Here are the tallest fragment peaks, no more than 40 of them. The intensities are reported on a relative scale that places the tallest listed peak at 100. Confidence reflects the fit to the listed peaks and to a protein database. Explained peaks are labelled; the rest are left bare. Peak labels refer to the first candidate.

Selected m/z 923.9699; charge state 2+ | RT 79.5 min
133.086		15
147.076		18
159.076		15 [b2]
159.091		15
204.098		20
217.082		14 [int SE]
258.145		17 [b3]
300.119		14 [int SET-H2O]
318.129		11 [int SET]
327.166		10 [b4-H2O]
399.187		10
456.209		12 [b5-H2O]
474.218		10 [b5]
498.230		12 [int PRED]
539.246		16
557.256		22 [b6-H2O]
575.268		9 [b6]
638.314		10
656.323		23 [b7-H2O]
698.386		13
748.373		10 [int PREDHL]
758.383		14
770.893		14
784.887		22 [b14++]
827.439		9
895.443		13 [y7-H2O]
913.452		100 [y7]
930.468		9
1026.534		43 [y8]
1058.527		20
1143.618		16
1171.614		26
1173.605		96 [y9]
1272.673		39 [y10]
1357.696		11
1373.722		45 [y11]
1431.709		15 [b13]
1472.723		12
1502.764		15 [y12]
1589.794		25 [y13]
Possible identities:
1) TGVSETVFLPREDHLF 99%
PTMs: none
Error: -0.5 ppm
Matched intensity: 70%
Cleavages seen: 10 of 15
Source protein: HLA class II histocompatibility antigen, DR alpha chain (HLA-DRA, P01903)
Species: Homo sapiens
Order not fixed by the main ion series: T1-G2, P10-D13, L15-F16

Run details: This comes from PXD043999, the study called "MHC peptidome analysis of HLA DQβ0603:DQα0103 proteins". Organism(s): Homo sapiens. Sample conditions: material: EBV-transformed B cell line, HLA-DQ peptidome. The peptides under study were measured in the absence of a protease digestion step. The instrument in this experiment was Q Exactive; ions were fragmented by HCD.